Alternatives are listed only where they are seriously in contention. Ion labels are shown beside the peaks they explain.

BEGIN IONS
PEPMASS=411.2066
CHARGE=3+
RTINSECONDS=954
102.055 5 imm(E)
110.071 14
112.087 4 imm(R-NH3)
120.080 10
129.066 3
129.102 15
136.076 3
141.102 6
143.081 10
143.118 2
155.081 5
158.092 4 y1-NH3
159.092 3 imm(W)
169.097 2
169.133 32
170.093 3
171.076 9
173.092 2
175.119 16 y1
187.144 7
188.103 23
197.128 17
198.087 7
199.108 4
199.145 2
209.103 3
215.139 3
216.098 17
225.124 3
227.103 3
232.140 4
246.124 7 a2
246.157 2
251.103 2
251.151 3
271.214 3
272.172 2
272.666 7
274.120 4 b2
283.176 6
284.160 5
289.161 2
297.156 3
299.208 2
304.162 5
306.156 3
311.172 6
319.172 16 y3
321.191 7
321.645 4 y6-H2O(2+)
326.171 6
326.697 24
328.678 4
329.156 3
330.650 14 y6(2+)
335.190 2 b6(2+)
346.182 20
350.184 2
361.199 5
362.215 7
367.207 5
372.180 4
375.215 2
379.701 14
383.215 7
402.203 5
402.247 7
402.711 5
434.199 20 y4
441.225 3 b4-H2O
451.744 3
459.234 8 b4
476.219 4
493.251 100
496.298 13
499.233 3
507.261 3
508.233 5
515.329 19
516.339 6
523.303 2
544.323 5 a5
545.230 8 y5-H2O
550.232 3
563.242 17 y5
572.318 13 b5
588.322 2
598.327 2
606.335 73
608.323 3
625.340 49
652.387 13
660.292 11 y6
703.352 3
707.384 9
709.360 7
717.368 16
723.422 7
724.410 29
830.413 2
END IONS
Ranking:
1) SWKGIPEDGSR (prob. 0.75)
2) SWKGLPEDGSR (prob. 0.20)
Observed mass: 1230.598 Da
Likely interfering peptide: NTLFNGR (2+, m/z 411.22): b2 = 216.098, y2 = 232.140, y3 = 346.182, y4 = 493.251, y5 = 606.335, y6 = 707.384

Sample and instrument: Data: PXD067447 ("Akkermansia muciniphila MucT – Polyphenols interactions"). The sample material stems from Akkermansia muciniphila ATCC BAA-835. Sample conditions: strain: MucT (ATCC BAA-835); material: cells; medium: basal medium; treatment: vehicle control; time: 21 h. The peptides result from digestion with trypsin. Setup: Orbitrap Exploris 480, HCD.